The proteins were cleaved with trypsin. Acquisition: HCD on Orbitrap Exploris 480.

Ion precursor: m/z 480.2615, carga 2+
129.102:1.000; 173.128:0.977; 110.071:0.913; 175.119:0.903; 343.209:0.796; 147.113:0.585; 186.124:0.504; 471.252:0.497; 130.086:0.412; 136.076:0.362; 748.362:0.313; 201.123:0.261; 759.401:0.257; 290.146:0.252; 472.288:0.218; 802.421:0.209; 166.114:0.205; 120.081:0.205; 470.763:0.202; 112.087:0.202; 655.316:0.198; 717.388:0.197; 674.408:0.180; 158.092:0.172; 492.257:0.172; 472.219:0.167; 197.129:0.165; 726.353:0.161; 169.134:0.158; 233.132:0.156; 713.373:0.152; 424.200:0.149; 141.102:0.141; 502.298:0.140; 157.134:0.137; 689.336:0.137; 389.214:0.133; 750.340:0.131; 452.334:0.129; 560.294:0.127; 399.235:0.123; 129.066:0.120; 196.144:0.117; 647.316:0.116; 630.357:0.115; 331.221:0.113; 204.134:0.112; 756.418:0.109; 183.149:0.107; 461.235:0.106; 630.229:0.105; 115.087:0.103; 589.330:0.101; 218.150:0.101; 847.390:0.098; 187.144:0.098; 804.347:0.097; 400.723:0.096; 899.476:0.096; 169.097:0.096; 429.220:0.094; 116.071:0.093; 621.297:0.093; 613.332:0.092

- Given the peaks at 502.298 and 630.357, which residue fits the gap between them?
  Gap: 128.059 | Match: glutamine (Q) | Residue mass: 128.059

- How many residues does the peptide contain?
  Length: 9 residues.

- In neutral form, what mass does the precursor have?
  958.508 Da; that is (m/z − 1.00728) times 2.

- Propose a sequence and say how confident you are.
  #1 SLEQLNAGK: 99%

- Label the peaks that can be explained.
  129.10,y1-H2O+
130.09,y1-NH3+
147.11,y1+
173.13,a2+
186.12,y2-H2O+
201.12,b2+
204.13,y2+
389.21,y4+
471.25,precursor-H2O++
502.30,y5+
613.33,y6-NH3+
630.36,y6+
759.40,y7+